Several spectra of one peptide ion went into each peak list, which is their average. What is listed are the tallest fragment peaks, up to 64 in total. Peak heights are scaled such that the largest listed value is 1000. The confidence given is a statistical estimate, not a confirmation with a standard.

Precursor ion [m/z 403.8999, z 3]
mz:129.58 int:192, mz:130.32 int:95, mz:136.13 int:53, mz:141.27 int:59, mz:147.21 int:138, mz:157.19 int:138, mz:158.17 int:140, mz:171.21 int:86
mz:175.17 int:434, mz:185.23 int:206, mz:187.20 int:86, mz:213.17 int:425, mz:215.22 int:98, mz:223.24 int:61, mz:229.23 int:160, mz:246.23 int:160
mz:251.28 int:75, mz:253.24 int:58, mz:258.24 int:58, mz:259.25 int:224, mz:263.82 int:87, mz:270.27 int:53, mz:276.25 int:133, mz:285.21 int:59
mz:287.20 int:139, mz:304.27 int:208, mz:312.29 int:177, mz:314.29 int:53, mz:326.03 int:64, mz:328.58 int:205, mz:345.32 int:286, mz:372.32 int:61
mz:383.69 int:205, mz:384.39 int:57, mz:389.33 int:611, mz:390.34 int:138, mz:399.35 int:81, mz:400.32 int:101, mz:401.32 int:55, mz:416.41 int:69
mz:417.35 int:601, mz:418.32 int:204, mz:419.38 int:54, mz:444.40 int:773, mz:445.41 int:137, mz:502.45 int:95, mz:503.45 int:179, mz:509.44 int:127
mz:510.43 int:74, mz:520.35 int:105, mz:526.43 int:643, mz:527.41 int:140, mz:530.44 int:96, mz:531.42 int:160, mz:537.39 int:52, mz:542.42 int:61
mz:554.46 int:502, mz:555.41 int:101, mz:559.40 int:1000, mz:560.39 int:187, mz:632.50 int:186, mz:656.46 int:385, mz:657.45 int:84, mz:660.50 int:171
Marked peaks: 175.17 y1 | 246.23 y2 | 345.32 y3 | 444.40 y4 | 559.40 y5 | 656.46 y6 | 304.27 b2 | 417.35 b3 | 554.46 b4 | 383.69 b6(2+) | 157.19 y1-18 | 158.17 y1-17 | 229.23 y2-17 | 542.42 y5-17 | 287.20 b2-17 | 399.35 b3-18 | 400.32 b3-17 | 537.39 b4-17 | 276.25 a2 | 389.33 a3 | 526.43 a4 | 418.32 b3 isotope | 445.41 y4 isotope | 555.41 b4 isotope | 560.39 y5 isotope | 657.45 y6 isotope
Possible sequences:
  RFLHPDVVAR | very strong
PTMs: none
Molecular formula: C55H88N18O13
Share of listed intensity explained: 63%
Bond coverage: 8 of 9
Residues whose order the peaks leave open: R1-F2

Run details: Biological source: Zea mays. Fragmentation used: HCD. Fragments were measured at unit resolution, so match them within 0.5 m/z.